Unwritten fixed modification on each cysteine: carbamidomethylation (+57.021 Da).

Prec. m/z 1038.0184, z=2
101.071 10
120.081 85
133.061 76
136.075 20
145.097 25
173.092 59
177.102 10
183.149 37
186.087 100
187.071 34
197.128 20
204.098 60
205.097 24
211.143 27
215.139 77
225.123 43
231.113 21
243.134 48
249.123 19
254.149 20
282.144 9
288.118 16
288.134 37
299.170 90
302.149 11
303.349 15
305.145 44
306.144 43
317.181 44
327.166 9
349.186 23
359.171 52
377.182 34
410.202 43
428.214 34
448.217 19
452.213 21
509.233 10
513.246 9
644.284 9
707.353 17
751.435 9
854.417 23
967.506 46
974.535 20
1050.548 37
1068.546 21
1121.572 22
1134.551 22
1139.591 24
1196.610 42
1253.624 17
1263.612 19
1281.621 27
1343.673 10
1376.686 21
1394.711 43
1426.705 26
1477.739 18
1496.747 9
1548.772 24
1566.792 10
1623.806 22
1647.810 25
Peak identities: immonium Q at 101.071, immonium F at 120.081, y_1 at 133.061, TA-CO internal at 145.097, TA internal at 173.092, GF-CO internal at 177.102, PI-CO internal at 183.149, y_2-H2O at 186.087, y_2-NH3 at 187.071, y_2 at 204.098, GF internal at 205.097, PI internal at 211.143, a_2 at 215.139, b_2-H2O at 225.123, FT-H2O internal at 231.113, b_2 at 243.134, FT internal at 249.123, b_3-H2O at 282.144, y_3-NH3 at 288.118, GFT-H2O internal at 288.134, LGQ internal at 299.170, y_3 at 305.145, GFT internal at 306.144, TAGF internal at 377.182, b_4-H2O at 410.202, b_4 at 428.214, y_4 at 452.213, y_5 at 509.233, HDFL internal at 513.246, PIIMHD internal at 707.353, b_7 at 751.435, b_10 at 1134.551, b_11-H2O at 1263.612, b_11 at 1281.621, b_12-H2O at 1376.686, b_12 at 1394.711, b_13-H2O at 1477.739, b_14-H2O at 1548.772, b_14 at 1566.792, b_15 at 1623.806, y_15 at 1647.810
Likeliest peptide: ELGQPIIMHDFLTAGFTAN (99%)
Mods: none | Formula: C94H143N23O28S | Calculated monoisotopic mass: 2074.0194 Da | Precursor mass error: +1.4 ppm | Bonds covered: 11 of 18 | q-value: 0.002 | Observed mass: 2074.022 Da | Specificity: one end was not made by the enzyme | Residues whose order the peaks leave open: E1-L2, G3-Q4, P5-I7, M8-D10, T13-A14

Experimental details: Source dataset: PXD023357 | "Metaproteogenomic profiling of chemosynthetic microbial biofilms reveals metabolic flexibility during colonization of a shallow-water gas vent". Conditions of this sample: organism: microbial mat metagenome (Epsilon- and Gammaproteobacteria); material: filamentous microbial biofilm; setting: shallow-water marine gas vent, about 3 m depth; extract: total protein, Laemmli buffer and urea, in-gel trypsin digest; method: label-free nanoLC-MS/MS, C18, Q Exactive HF, data-dependent acquisition. Proteins were cut into peptides with trypsin.